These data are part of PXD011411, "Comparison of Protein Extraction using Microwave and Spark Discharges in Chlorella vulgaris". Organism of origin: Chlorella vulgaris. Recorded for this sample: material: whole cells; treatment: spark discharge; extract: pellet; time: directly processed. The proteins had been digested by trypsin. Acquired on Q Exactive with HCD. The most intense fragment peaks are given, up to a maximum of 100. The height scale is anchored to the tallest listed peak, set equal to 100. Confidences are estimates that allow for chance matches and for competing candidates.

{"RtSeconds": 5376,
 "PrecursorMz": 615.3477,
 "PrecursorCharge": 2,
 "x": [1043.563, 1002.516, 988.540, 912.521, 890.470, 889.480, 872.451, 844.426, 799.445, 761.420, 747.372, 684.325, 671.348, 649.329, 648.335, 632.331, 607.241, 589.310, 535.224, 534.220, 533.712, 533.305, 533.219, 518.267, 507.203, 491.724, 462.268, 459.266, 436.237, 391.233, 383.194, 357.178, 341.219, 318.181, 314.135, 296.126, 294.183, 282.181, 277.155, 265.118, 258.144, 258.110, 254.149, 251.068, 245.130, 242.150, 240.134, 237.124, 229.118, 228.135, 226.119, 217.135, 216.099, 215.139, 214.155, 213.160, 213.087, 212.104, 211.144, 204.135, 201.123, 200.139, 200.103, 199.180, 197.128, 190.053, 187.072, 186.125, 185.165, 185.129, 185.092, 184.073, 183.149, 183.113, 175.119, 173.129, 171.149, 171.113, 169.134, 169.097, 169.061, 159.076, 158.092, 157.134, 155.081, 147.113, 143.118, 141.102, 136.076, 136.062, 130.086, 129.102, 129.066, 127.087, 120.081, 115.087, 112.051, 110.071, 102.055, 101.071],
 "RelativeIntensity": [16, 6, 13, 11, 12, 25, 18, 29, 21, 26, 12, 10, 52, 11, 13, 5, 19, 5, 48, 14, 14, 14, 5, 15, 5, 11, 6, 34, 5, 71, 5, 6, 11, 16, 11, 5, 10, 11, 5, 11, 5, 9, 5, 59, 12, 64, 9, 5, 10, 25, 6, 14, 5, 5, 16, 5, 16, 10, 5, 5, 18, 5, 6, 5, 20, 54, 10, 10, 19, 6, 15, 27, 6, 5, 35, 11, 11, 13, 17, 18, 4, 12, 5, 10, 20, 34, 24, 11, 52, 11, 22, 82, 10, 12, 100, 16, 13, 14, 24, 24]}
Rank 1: GAIVQIDAAPFK
Chance of being right: 0.99
Chemical formula: C57H92N14O16; Calculated mass: 1228.6816 Da; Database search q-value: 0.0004; Source protein: 40S ribosomal protein S8 (D9Q98_010456, A0A9D4TS16); Position in protein: 100-111; Protein's organism: Chlorella vulgaris; Measured neutral mass: 1228.681 Da
Assigned peaks:
mz,ion
147.113,y1 +K
294.183,y2 +F
391.233,y3 +P
462.268,y4 +A
533.305,y5 +A
648.335,y6 +D
761.420,y7 +I
889.480,y8 +Q
988.540,y9 +V
129.066,b2 +GA
242.150,b3 +I
341.219,b4 +V
129.102,y1-H2O
130.086,y1-NH3
277.155,y2-NH3
872.451,y8-NH3
436.237,y8-H2O^2
101.071,a2
214.155,a3
240.134,internal AAP
258.110,internal DAA
357.178,internal QID
120.081,imm. F